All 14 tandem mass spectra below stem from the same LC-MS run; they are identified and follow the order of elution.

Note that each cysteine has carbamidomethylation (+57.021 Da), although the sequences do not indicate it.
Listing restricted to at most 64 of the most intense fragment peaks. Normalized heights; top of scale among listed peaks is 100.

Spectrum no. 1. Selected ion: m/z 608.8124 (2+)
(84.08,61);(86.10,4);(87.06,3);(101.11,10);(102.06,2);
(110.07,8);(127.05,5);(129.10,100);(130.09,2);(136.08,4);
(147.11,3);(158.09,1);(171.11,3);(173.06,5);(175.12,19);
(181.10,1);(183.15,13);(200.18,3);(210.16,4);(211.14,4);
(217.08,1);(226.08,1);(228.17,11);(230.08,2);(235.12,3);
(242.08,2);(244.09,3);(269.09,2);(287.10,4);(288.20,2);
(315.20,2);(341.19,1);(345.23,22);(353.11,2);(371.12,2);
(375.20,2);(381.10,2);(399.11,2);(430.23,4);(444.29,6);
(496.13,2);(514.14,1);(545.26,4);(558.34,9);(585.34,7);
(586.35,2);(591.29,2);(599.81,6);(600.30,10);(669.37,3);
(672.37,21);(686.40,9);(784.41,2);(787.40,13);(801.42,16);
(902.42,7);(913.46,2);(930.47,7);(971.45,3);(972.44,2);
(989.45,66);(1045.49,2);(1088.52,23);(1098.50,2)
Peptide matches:
1. KVSDDSPLAER	near certain
Protein: Fe/S biogenesis protein NfuA (nfuA, Q7N9W2)
Protein's organism: Photorhabdus laumondii
Assigned peaks: 84.08 = Imm-K-17; 86.10 = Imm-L/I; 101.11 = a1; 102.06 = Imm-E; 158.09 = y1-17; 175.12 = y1; 200.18 = a2; 210.16 = b2-18; 211.14 = b2-17; 228.17 = b2; 315.20 = b3; 375.20 = y3; 430.23 = b4; 545.26 = b5; 585.34 = y5; 586.35 = y5 isotope; 599.81 = prec-18(2+); 600.30 = prec-17(2+); 672.37 = y6; 787.40 = y7; 902.42 = y8; 913.46 = b9; 971.45 = y9-18; 972.44 = y9-18 isotope; 989.45 = y9; 1088.52 = y10
Probably mixed in: GDNEDQNVGIR (2+, m/z 608.78): 173.06 = b2; 287.10 = b3; 288.20 = y2; 345.23 = y3; 444.29 = y4; 558.34 = y5; 686.40 = y6; 801.42 = y7; 930.47 = y8

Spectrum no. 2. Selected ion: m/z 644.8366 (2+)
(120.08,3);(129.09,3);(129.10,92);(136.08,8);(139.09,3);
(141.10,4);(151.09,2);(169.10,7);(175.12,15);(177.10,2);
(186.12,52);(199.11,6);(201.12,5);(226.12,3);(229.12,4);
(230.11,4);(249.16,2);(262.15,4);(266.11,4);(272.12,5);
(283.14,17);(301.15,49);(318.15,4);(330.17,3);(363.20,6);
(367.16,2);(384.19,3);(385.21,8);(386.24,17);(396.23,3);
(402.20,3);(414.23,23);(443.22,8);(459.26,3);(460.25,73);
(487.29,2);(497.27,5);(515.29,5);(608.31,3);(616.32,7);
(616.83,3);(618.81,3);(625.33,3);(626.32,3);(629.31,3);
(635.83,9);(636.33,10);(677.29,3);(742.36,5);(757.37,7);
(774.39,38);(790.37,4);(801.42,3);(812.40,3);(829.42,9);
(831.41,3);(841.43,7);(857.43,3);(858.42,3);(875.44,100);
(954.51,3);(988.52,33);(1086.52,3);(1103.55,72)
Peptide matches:
1. GKDITQWPTSR	near certain
Protein: High-affinity branched-chain amino acid transport ATP-binding protein (livF, A0A6L9JNE1)
Protein's organism: Photorhabdus laumondii
Assigned peaks: 169.10 = b2-17; 175.12 = y1; 186.12 = b2; 199.11 = PT internal; 201.12 = DI-28 internal; 229.12 = DI internal; 230.11 = TQ internal; 262.15 = y2; 283.14 = b3-18; 301.15 = b3; 330.17 = DIT internal; 363.20 = y3; 386.24 = a4; 396.23 = b4-18; 414.23 = b4; 443.22 = y4-17; 460.25 = y4; 487.29 = a5; 497.27 = b5-18; 515.29 = b5; 616.32 = y10(2+); 616.83 = y10(2+) isotope; 625.33 = b6-18; 626.32 = b6-17; 629.31 = y5-17; 635.83 = prec-18(2+); 636.33 = prec-18(2+) isotope; 757.37 = y6-17; 774.39 = y6; 801.42 = a7; 812.40 = b7-17; 829.42 = b7; 857.43 = y7-18; 858.42 = y7-17; 875.44 = y7; 988.52 = y8; 1086.52 = y9-17; 1103.55 = y9

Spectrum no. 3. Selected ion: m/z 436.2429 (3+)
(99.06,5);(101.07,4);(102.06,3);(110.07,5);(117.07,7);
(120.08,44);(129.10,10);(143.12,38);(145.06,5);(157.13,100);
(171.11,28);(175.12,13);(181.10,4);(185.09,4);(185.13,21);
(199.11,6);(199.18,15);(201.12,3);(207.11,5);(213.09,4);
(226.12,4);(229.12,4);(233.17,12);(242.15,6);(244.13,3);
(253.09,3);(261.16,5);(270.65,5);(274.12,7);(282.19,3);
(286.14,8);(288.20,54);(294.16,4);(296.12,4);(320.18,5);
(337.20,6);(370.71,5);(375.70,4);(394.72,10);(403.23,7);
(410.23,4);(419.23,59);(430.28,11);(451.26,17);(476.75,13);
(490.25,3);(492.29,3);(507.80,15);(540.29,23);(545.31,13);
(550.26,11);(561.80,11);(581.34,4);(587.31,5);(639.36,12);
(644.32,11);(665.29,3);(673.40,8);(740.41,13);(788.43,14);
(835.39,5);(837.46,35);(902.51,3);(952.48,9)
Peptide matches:
1. ALGLDPTVHDIR	near certain
Protein: Glycine--tRNA ligase alpha subunit (glyQ, Q7N9M7)
Protein's organism: Photorhabdus laumondii
Assigned peaks: 110.07 = Imm-H; 143.12 = LG-28 internal; 157.13 = a2; 171.11 = LG internal; 175.12 = y1; 181.10 = PT-18 internal; 185.09 = DP-28 internal; 185.13 = b2; 199.11 = PT internal; 201.12 = TV internal; 213.09 = DP internal; 229.12 = LD internal; 242.15 = b3; 253.09 = HD internal; 270.65 = y4(2+); 286.14 = GLD internal; 288.20 = y2; 320.18 = y5(2+); 370.71 = y6(2+); 403.23 = y3; 410.23 = y7-18(2+); 419.23 = y7(2+); 476.75 = y8(2+); 540.29 = y4; 550.26 = PTVHD internal; 561.80 = y10(2+); 639.36 = y5; 740.41 = y6; 837.46 = y7; 952.48 = y8

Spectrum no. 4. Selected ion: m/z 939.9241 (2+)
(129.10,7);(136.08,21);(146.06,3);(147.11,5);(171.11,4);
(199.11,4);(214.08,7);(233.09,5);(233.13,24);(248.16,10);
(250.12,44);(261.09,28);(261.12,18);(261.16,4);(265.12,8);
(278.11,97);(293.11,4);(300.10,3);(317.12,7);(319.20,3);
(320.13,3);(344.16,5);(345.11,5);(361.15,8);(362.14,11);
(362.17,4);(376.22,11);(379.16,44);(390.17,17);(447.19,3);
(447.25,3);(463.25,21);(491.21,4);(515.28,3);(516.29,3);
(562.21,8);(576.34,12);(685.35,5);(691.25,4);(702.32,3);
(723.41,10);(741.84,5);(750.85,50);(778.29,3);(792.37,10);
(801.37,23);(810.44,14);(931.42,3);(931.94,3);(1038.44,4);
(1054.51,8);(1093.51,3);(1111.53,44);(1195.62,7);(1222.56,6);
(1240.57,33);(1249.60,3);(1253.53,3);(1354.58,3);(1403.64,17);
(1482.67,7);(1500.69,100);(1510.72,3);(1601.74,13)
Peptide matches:
1. NYTPYEGDESFLSGATK	near certain
Protein: Formate acetyltransferase (pflB, A0A6L9JKP1)
Protein's organism: Photorhabdus laumondii
Assigned peaks: 129.10 = y1-18; 136.08 = Imm-Y; 147.11 = y1; 171.11 = TP-28 internal; 199.11 = TP internal; 233.13 = PY-28 internal; 248.16 = y2; 250.12 = a2; 261.09 = b2-17; 261.12 = PY internal; 261.16 = FL internal; 265.12 = YT internal; 278.11 = b2; 293.11 = YE internal; 319.20 = y3; 344.16 = YTP-18 internal; 361.15 = b3-18; 362.14 = b3-17; 362.17 = YTP internal; 376.22 = y4; 379.16 = b3; 390.17 = PYE internal; 447.19 = PYEG internal; 463.25 = y5; 491.21 = TPYE internal; 562.21 = PYEGD internal; 576.34 = y6; 702.32 = y13(2+); 723.41 = y7; 741.84 = y14-18(2+); 750.85 = y14(2+); 792.37 = y15-18(2+); 801.37 = y15(2+); 810.44 = y8; 931.42 = prec-17(2+); 1054.51 = y10; 1093.51 = y11-18; 1111.53 = y11; 1222.56 = y12-18; 1240.57 = y12; 1403.64 = y13; 1482.67 = y14-18; 1500.69 = y14; 1601.74 = y15

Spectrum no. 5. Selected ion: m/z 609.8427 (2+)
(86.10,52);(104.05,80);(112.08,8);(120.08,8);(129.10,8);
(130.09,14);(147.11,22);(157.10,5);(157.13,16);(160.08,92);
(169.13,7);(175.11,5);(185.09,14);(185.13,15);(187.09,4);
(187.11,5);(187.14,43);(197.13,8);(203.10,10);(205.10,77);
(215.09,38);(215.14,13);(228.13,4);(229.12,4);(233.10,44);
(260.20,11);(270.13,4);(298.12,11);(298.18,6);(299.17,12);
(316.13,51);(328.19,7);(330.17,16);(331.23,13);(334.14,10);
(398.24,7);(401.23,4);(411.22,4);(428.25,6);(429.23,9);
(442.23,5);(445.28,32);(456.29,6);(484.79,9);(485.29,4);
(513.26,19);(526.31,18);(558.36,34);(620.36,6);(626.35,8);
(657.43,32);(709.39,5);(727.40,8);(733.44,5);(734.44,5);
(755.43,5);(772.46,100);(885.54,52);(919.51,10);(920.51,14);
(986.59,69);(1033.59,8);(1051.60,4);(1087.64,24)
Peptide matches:
1. MTTLDVINAIK	near certain
Protein: Efflux pump membrane transporter (GPY51_11160, A0A6L9JKQ3)
Protein's organism: Photorhabdus laumondii
Assigned peaks: 86.10 = Imm-L/I; 104.05 = Imm-M; 129.10 = y1-18; 130.09 = y1-17; 147.11 = y1; 157.13 = AI-28 internal; 175.11 = TT-28 internal; 185.09 = TT-18 internal; 185.13 = AI internal; 187.14 = TL-28 internal; 197.13 = TL-18 internal; 203.10 = TT internal; 205.10 = a2; 215.09 = b2-18; 215.14 = TL internal; 228.13 = IN internal; 229.12 = LD internal; 233.10 = b2; 260.20 = y2; 299.17 = INA internal; 316.13 = b3-18; 328.19 = LDV internal; 330.17 = TLD internal; 331.23 = y3; 334.14 = b3; 398.24 = VINA internal; 428.25 = y4-17; 429.23 = TLDV internal; 442.23 = DVIN internal; 445.28 = y4; 484.79 = y9-18(2+); 485.29 = y9-17(2+); 558.36 = y5; 657.43 = y6; 755.43 = y7-17; 772.46 = y7; 885.54 = y8; 986.59 = y9; 1087.64 = y10

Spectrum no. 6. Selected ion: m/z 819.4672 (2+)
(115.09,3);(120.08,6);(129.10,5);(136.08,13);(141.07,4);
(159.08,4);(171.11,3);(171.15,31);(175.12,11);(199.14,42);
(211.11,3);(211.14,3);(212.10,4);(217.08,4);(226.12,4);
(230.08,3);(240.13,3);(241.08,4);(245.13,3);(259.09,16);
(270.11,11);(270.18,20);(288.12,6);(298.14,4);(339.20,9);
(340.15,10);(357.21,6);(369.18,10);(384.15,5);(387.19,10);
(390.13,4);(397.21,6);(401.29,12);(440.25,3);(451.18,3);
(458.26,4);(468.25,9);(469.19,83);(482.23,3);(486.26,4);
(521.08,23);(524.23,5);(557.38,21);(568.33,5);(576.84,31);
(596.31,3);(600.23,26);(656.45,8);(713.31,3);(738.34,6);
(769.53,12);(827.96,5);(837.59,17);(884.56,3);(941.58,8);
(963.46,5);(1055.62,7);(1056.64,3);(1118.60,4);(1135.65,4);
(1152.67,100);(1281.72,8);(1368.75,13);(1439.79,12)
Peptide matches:
1. VVASEPNGDLVGVLIR	near certain
Protein: Transporter substrate-binding domain-containing protein (GPY51_10260, A0A6L9JN91)
Protein's organism: Photorhabdus laumondii
Assigned peaks: 141.07 = AS-18 internal; 159.08 = AS internal; 171.11 = VA internal; 171.15 = a2; 175.12 = y1; 199.14 = b2; 212.10 = PN internal; 217.08 = SE internal; 270.11 = ASE-18 internal; 270.18 = b3; 288.12 = ASE internal; 339.20 = b4-18; 357.21 = b4; 384.15 = PNGD internal; 387.19 = VASE internal; 401.29 = y3; 458.26 = a5; 468.25 = b5-18; 486.26 = b5; 557.38 = y5; 568.33 = y11-17(2+); 576.84 = y11(2+); 596.31 = PNGDLV internal; 656.45 = y6; 769.53 = y7; 884.56 = y8; 941.58 = y9; 1055.62 = y10; 1056.64 = y10 isotope; 1135.65 = y11-17; 1152.67 = y11; 1281.72 = y12; 1368.75 = y13; 1439.79 = y14

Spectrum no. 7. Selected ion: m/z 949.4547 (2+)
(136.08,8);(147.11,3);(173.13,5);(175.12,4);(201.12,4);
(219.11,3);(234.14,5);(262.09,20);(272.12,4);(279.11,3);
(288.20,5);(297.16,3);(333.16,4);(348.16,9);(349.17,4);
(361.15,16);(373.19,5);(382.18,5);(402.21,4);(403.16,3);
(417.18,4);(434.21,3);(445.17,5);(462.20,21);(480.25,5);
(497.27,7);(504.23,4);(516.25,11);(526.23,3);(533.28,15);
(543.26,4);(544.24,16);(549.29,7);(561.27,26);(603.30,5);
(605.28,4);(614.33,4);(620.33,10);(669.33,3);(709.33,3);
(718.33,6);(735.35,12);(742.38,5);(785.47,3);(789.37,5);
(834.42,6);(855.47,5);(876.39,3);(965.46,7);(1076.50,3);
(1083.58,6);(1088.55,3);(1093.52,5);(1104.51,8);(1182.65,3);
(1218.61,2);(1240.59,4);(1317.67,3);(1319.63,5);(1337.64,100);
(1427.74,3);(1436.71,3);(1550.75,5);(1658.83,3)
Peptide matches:
1. SLM[+15.9949]NVPFQMVDASLDSK	near certain
Protein: Phosphoserine aminotransferase (serC, Q7N6D6)
Protein's organism: Photorhabdus laumondii
Assigned peaks: 147.11 = y1; 173.13 = a2; 201.12 = b2; 234.14 = y2; 262.09 = M[+15.9949]N internal; 348.16 = b3; 349.17 = y3; 361.15 = M[+15.9949]NV internal; 373.19 = PFQ internal; 417.18 = MVDA internal; 434.21 = a4; 445.17 = b4-17; 462.20 = b4; 497.27 = b5-64; 504.23 = PFQM internal; 533.28 = a5; 543.26 = b5-18; 544.24 = b5-17; 549.29 = y5; 561.27 = b5; 603.30 = y6-17; 620.33 = y6; 669.33 = y12(2+); 718.33 = y7-17; 735.35 = y7; 834.42 = y8; 965.46 = y9; 1076.50 = y10-17; 1093.52 = y10; 1240.59 = y11; 1319.63 = y12-18; 1337.64 = y12; 1550.75 = y14

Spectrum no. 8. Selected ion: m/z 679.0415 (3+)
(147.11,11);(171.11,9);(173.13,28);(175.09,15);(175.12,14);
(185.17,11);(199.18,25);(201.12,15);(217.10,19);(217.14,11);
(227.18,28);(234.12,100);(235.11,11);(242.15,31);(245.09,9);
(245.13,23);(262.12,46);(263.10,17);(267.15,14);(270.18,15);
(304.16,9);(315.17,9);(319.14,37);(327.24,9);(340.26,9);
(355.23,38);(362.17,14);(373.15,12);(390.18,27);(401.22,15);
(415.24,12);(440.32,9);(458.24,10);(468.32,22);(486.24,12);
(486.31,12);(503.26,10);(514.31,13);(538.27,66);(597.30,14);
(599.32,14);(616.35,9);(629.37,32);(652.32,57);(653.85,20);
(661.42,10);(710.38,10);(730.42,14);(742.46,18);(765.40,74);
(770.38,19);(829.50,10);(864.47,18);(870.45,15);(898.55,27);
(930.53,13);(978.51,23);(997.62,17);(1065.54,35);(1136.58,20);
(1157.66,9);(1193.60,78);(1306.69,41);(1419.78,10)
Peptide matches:
1. NFGALLIIGASNVINPHER	near certain
Protein: DUF3383 family protein (GPY51_13675, A0A6L9JKJ2)
Protein's organism: Photorhabdus laumondii
Assigned peaks: 171.11 = IG internal; 175.12 = y1; 199.18 = LL-28 internal; 227.18 = LL internal; 234.12 = a2; 242.15 = GAL internal; 245.09 = b2-17; 262.12 = b2; 304.16 = y2; 319.14 = b3; 340.26 = LLI internal; 355.23 = GALL internal; 373.15 = b4-17; 390.18 = b4; 486.24 = b5-17; 503.26 = b5; 538.27 = y4; 597.30 = y11(2+); 599.32 = b6-17; 616.35 = b6; 652.32 = y5; 653.85 = y12(2+); 765.40 = y6; 864.47 = y7; 978.51 = y8; 1065.54 = y9; 1136.58 = y10; 1193.60 = y11; 1306.69 = y12; 1419.78 = y13
Probably mixed in: DFVVGVLGAGVLGR (2+, m/z 679.89): 263.10 = b2; 362.17 = b3; 629.37 = y7; 730.42 = b7; 742.46 = y8; 898.55 = y10; 997.62 = y11

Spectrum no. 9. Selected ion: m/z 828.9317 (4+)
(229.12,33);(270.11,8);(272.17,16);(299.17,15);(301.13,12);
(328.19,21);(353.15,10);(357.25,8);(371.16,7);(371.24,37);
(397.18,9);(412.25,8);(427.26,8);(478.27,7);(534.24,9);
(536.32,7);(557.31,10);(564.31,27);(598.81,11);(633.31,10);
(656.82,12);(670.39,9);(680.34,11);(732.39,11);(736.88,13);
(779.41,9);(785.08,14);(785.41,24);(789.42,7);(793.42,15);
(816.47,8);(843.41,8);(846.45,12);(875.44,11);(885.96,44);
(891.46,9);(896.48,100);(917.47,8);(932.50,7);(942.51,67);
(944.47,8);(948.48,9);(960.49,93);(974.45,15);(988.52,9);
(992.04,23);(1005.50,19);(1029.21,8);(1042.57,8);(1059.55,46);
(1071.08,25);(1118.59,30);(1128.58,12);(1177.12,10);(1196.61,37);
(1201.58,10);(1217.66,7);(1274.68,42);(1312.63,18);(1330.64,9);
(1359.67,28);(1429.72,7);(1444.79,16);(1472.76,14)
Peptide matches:
1. DLVVHPGAGNPDGTVLNALLYHYPEIADVPR	near certain
Protein: Pseudouridine synthase (rluD, A0A6L9JLH2)
Protein's organism: Photorhabdus laumondii
Assigned peaks: 229.12 = b2; 270.11 = PDG internal; 299.17 = LNA internal; 301.13 = YH internal; 328.19 = b3; 371.16 = PDGT internal; 371.24 = y3; 397.18 = PGAGN internal; 412.25 = LNAL internal; 427.26 = b4; 536.32 = a5; 557.31 = y5; 564.31 = b5; 598.81 = y10(2+); 656.82 = b14-18(2+); 670.39 = y6; 680.34 = y11(2+); 736.88 = y12(2+); 785.08 = y21(3+); 785.41 = y21(3+) isotope; 789.42 = b8; 793.42 = y13(2+); 846.45 = b9; 885.96 = y15(2+); 896.48 = y8; 932.50 = a10; 942.51 = y16(2+); 960.49 = b10; 992.04 = y17(2+); 1042.57 = y18(2+); 1059.55 = y9; 1071.08 = y19(2+); 1118.59 = b22-18(2+); 1128.58 = y20(2+); 1177.12 = y21(2+); 1196.61 = y10; 1312.63 = b14-18; 1330.64 = b14; 1359.67 = y11; 1429.72 = b15; 1472.76 = y12

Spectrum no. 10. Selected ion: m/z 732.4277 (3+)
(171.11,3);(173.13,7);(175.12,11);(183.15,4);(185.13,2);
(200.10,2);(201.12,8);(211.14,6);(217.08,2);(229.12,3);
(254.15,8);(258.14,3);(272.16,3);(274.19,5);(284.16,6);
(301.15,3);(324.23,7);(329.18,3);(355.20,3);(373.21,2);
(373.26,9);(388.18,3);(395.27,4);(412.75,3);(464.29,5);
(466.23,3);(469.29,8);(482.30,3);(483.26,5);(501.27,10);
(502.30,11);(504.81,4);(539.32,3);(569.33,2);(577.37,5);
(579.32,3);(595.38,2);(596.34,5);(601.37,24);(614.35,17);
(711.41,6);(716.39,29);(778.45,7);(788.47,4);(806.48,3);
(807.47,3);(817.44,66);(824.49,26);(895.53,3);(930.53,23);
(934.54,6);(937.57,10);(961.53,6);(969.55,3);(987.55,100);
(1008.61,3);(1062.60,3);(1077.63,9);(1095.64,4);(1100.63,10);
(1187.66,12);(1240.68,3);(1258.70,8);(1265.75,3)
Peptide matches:
1. LSTAQLPLIASLGITDVEVVR	near certain
Protein: Molybdopterin molybdenumtransferase (moeA, A0A6L9JDX2)
Protein's organism: Photorhabdus laumondii
Assigned peaks: 171.11 = LG internal; 173.13 = a2; 175.12 = y1; 183.15 = LP-28 internal; 185.13 = IA internal; 200.10 = AQ internal; 201.12 = b2; 211.14 = LP internal; 217.08 = TD internal; 229.12 = VE internal; 254.15 = IAS-18 internal; 258.14 = SLG internal; 272.16 = IAS internal; 274.19 = y2; 284.16 = b3-18; 301.15 = TAQ internal; 324.23 = LPL internal; 329.18 = ASLG internal; 355.20 = b4-18; 373.21 = b4; 373.26 = y3; 388.18 = STAQ internal; 395.27 = PLIA internal; 482.30 = PLIAS internal; 483.26 = b5-18; 501.27 = b5; 502.30 = y4; 595.38 = PLIASL internal; 596.34 = b6-18; 601.37 = y5; 614.35 = b6; 711.41 = b7; 716.39 = y6; 806.48 = b8-18; 807.47 = b8-18 isotope; 817.44 = y7; 824.49 = b8; 930.53 = y8; 937.57 = b9; 969.55 = y9-18; 987.55 = y9; 1008.61 = b10; 1077.63 = b11-18; 1095.64 = b11; 1100.63 = y10; 1187.66 = y11; 1240.68 = y12-18; 1258.70 = y12; 1265.75 = b13

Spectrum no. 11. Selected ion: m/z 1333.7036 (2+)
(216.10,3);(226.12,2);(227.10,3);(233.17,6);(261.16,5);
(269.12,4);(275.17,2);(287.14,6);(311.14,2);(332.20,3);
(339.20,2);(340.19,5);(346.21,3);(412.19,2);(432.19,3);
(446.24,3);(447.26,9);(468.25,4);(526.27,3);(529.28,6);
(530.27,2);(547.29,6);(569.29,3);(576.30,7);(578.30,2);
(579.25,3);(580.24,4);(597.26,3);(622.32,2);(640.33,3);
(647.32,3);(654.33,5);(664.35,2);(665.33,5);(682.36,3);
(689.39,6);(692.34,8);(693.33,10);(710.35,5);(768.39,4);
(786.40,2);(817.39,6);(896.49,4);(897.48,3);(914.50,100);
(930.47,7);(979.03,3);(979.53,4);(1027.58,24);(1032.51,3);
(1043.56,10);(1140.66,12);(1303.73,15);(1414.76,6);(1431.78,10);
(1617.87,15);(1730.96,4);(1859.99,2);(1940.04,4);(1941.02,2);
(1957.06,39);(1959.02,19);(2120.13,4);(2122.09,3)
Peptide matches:
1. FIANTYPELWQYLLPQLETAQK	near certain
Protein: HD domain-containing protein (GPY51_05020, A0A6L9JG48)
Protein's organism: Photorhabdus laumondii
Assigned peaks: 216.10 = NT internal; 226.12 = PQ internal; 227.10 = PE internal; 233.17 = a2; 261.16 = b2; 269.12 = ANT-18 internal; 275.17 = y2; 287.14 = ANT internal; 332.20 = b3; 339.20 = LPQ internal; 340.19 = PEL internal; 346.21 = y3; 446.24 = b4; 447.26 = y4; 468.25 = PQLE internal; 526.27 = PELW internal; 529.28 = b5-18; 530.27 = b5-17; 547.29 = b5; 569.29 = PQLET internal; 576.30 = y5; 640.33 = PQLETA internal; 654.33 = PELWQ internal; 682.36 = a6; 689.39 = y6; 692.34 = b6-18; 693.33 = b6-17; 710.35 = b6; 817.39 = PELWQY internal; 896.49 = y8-18; 897.48 = y8-17; 914.50 = y8; 979.03 = y16(2+); 979.53 = y16(2+) isotope; 1027.58 = y9; 1032.51 = b9-17; 1140.66 = y10; 1303.73 = y11; 1414.76 = y12-17; 1431.78 = y12; 1617.87 = y13; 1730.96 = y14; 1859.99 = y15; 1957.06 = y16

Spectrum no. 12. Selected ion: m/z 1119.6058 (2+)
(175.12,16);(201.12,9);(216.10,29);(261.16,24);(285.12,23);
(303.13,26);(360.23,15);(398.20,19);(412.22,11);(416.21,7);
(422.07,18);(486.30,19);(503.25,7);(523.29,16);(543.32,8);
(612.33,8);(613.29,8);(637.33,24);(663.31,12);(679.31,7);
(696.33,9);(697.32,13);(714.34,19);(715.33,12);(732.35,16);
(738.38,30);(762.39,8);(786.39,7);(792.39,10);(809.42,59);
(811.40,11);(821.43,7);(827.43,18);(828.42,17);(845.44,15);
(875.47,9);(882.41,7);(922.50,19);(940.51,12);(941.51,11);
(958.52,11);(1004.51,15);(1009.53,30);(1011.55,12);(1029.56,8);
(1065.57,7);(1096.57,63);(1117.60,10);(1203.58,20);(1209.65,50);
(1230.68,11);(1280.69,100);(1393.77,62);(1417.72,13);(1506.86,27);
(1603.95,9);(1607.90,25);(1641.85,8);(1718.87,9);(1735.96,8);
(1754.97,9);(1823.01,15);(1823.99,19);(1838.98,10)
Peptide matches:
1. TNSLSQTLIALSSIATNYVNK	near certain
Protein: Virulence factor Evf domain-containing protein (GPY51_18755, A0A6L9JNF0)
Protein's organism: Photorhabdus laumondii
Assigned peaks: 201.12 = SL internal; 216.10 = b2; 261.16 = y2; 285.12 = b3-18; 303.13 = b3; 360.23 = y3; 398.20 = b4-18; 416.21 = b4; 503.25 = b5; 523.29 = y4; 613.29 = b6-18; 637.33 = y5; 714.34 = b7-18; 715.33 = b7-17; 732.35 = b7; 738.38 = y6; 792.39 = y7-17; 809.42 = y7; 827.43 = b8-18; 828.42 = b8-17; 845.44 = b8; 922.50 = y8; 940.51 = b9-18; 941.51 = b9-17; 958.52 = b9; 1009.53 = y9; 1011.55 = b10-18; 1029.56 = b10; 1096.57 = y10; 1209.65 = y11; 1280.69 = y12; 1393.77 = y13; 1506.86 = y14; 1607.90 = y15; 1735.96 = y16; 1823.01 = y17; 1823.99 = y17 isotope

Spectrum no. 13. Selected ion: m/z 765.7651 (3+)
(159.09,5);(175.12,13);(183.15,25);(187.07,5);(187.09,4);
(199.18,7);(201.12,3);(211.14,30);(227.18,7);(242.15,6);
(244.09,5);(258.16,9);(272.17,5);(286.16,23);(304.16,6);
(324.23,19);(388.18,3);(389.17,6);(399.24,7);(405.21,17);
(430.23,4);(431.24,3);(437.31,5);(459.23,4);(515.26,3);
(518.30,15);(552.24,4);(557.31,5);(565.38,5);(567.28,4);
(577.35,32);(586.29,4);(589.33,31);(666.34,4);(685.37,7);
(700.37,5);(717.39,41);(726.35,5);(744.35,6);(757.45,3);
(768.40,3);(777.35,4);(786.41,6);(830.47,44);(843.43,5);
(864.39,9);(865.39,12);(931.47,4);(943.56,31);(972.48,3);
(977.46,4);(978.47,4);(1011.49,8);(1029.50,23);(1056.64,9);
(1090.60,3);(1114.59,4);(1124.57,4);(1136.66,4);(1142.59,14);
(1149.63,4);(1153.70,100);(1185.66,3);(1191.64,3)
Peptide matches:
1. VWLSAQTGEGIPLLLQALTER	near certain
Protein: GTPase HflX (hflX, A0A6L9JUR6)
Protein's organism: Photorhabdus laumondii
Assigned peaks: 159.09 = Imm-W; 175.12 = y1; 183.15 = IP-28 internal; 187.07 = GE internal; 199.18 = LL-28 internal; 201.12 = LS internal; 211.14 = IP internal; 227.18 = LL internal; 242.15 = LQ internal; 244.09 = GEG internal; 258.16 = a2; 286.16 = b2; 304.16 = y2; 324.23 = IPL internal; 388.18 = y3-17; 399.24 = b3; 405.21 = y3; 437.31 = IPLL internal; 518.30 = y4; 557.31 = b5; 565.38 = PLLLQ internal; 577.35 = y10(2+); 589.33 = y5; 685.37 = b6; 700.37 = y6-17; 717.39 = y6; 768.40 = b7-18; 786.41 = b7; 830.47 = y7; 843.43 = b8; 943.56 = y8; 972.48 = b9; 1011.49 = b10-18; 1029.50 = b10; 1056.64 = y9; 1114.59 = a11; 1124.57 = b11-18; 1136.66 = y10-17; 1142.59 = b11; 1153.70 = y10

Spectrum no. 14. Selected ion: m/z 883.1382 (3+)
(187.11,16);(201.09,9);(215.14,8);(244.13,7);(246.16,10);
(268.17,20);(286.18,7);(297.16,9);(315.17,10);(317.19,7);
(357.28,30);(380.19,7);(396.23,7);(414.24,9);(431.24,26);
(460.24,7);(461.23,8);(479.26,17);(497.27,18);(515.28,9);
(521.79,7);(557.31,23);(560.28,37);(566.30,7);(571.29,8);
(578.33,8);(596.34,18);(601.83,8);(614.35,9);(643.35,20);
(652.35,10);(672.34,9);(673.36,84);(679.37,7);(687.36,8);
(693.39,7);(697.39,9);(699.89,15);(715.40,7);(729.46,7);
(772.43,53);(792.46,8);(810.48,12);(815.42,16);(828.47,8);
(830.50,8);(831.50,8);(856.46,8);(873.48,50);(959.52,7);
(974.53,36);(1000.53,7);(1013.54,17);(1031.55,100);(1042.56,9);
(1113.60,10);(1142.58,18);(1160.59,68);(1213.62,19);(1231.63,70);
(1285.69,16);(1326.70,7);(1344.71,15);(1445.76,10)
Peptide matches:
1. VSVGATVTIMTAATLAEGTTVIENAAR	near certain
Protein: UDP-N-acetylglucosamine 1-carboxyvinyltransferase (murA, Q7N068)
Protein's organism: Photorhabdus laumondii
Assigned peaks: 187.11 = b2; 201.09 = AE internal; 215.14 = TI internal; 244.13 = SVG internal; 246.16 = y2; 268.17 = b3-18; 286.18 = b3; 315.17 = SVGA internal; 317.19 = y3; 396.23 = b5-18; 414.24 = b5; 431.24 = y4; 497.27 = b6-18; 515.28 = b6; 560.28 = y5; 596.34 = b7-18; 614.35 = b7; 673.36 = y6; 697.39 = b8-18; 715.40 = b8; 772.43 = y7; 810.48 = b9-18; 873.48 = y8; 959.52 = b10; 974.53 = y9; 1013.54 = y10-18; 1031.55 = y10; 1042.56 = b11-18; 1113.60 = b12-18; 1142.58 = y11-18; 1160.59 = y11; 1213.62 = y12-18; 1231.63 = y12; 1285.69 = b14-18; 1326.70 = y13-18; 1344.71 = y13; 1445.76 = y14

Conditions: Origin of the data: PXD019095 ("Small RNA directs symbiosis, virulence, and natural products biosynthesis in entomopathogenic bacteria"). This sample is of Photorhabdus laumondii origin. Digestion was done with trypsin. Measured on Q Exactive.